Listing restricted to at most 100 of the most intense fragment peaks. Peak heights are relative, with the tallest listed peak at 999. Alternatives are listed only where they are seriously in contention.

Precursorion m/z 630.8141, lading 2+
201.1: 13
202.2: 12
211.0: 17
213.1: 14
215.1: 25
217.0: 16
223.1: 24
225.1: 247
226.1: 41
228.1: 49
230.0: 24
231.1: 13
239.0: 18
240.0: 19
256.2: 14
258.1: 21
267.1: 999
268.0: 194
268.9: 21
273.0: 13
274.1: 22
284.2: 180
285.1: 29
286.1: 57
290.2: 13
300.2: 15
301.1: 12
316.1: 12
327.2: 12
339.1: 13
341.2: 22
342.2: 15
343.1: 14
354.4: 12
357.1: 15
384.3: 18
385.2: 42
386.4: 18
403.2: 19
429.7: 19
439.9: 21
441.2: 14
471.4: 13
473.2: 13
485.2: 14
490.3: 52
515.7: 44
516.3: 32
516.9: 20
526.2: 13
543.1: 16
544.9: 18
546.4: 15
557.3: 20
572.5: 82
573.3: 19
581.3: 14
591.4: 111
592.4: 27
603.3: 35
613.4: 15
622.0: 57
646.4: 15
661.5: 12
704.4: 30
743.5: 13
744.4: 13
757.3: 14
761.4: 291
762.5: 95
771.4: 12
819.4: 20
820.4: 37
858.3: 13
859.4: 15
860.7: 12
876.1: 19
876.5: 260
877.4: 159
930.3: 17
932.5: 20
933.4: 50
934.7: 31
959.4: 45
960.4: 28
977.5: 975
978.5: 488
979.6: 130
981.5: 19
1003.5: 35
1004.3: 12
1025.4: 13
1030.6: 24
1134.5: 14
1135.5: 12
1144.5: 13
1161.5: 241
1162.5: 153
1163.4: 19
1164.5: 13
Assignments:
y7 876.5
y8 933.4
y10 1161.5
b7 761.4
y9-H2O 1030.6
y9-H2O²⁺ 515.7
y10-H2O²⁺ 572.5
prec-H2O²⁺ 622.0
y7 13C 877.4
y10 13C 1162.5
Proposed peptides: {"VIDGNFDDPRL": "very strong, 99%"}
Modified residues: none; Precursor mass error: -0.8 ppm; Matched intensity: 21%; Bonds covered: 4 of 10; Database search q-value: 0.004; Precursor neutral mass: 1259.614 Da; Order not shown by the fragments: I2-D3, N5-D7, D8-L11

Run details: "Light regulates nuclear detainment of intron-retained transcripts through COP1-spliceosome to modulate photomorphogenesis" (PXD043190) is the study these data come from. Species sampled: Arabidopsis thaliana. Recorded for this sample: genotype: DCS5 overexpression (YFP tag); treatment: immunoprecipitation bait DCS5 (YFP tag). Enzyme used for proteolysis: trypsin. Which instrument and fragmentation? Orbitrap Fusion and HCD. Expect fragment mass errors of up to 0.5 m/z.